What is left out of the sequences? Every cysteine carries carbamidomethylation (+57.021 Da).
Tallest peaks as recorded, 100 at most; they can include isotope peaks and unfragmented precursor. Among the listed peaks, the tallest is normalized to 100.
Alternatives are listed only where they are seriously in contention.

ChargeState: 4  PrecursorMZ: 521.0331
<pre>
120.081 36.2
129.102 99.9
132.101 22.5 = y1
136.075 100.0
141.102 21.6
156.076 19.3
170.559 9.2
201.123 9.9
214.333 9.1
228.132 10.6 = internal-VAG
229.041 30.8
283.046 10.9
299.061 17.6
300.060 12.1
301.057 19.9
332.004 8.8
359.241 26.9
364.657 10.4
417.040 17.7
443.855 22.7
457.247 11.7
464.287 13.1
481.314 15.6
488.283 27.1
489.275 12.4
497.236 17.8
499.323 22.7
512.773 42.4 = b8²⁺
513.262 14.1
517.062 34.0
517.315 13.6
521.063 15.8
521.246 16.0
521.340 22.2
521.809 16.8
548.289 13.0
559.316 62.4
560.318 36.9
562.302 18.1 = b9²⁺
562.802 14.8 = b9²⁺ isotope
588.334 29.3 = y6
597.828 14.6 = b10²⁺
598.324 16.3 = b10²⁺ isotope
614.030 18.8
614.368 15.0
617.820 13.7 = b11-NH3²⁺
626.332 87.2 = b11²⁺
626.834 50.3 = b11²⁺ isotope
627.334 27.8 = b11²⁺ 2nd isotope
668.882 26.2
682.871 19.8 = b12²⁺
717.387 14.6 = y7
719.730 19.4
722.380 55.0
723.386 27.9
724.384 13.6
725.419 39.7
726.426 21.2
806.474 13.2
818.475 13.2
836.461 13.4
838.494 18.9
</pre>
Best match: KPNIRWNDVAGLEGAKEAL (fairly high)
Chemical formula: C92H149N27O28
Calculated monoisotopic mass: 2080.1065 Da
Explained intensity: 25%
Species: Homo sapiens
Observed mass: 2080.103 Da

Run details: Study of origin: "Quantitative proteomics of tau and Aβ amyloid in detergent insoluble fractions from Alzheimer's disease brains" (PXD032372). In terms of species, the sample is from Homo sapiens. Conditions of this sample: material: frontal cortex; clinical group: Alzheimer's disease. The digestion used Lys-N. The peptide ions were fragmented by HCD; the mass spectrometer was Orbitrap Eclipse.